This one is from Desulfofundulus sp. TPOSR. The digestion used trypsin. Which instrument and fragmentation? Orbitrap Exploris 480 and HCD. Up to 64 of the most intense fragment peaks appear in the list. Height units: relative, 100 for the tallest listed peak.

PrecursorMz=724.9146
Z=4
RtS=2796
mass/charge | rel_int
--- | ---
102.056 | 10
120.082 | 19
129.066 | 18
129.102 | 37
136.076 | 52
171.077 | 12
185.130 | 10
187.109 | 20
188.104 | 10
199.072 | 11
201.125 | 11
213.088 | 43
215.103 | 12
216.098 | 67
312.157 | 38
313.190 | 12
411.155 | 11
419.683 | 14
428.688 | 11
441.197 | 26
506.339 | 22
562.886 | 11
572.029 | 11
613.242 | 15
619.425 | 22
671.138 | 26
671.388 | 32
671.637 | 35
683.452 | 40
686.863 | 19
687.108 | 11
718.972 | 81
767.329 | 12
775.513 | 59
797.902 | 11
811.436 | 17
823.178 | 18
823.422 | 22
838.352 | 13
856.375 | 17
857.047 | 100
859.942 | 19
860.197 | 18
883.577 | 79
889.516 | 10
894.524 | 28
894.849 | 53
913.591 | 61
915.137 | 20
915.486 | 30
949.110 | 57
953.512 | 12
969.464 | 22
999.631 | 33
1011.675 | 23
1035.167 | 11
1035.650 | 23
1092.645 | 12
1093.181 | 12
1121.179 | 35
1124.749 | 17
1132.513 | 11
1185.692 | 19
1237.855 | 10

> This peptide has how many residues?
Length: 27 residues.

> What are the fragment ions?
y8 883.577 | y9 +K 1011.675 | y9^2+ 506.339 | y10 +I 1124.749 | y10^2+ 562.886 | y11 +L 1237.855 | y11^2+ 619.425 | y12^2+ +Q 683.452 | y13^2+ +A 718.972 | y14^2+ +L 775.513 | y15^2+ +Y 857.047 | y16^2+ +L 913.591 | y17^2+ +A 949.110 | y18^2+ +T 999.631 | y21^2+ +GDA 1121.179 | y22^2+ +E 1185.692 | y25^3+ +PDV 894.524 | y25^4+ 671.138 | b2 +TN 216.098 | b2-NH3 199.072 | b4-NH3 411.155 | a2 188.104 | internal AL 185.130 | internal DV-CO 187.109 | internal VT 201.125 | internal PD 213.088 | internal DV 215.103 | internal PDV 312.157 | internal LAQ 313.190 | internal PDVE 441.197 | immonium E 102.056 | immonium Y 136.076 | y25^4+ isotope 671.388 | y25^4+ 2nd isotope 671.637

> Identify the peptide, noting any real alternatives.
  TNPDVEGDATALYLAQLIKPLGLKVTR (99%)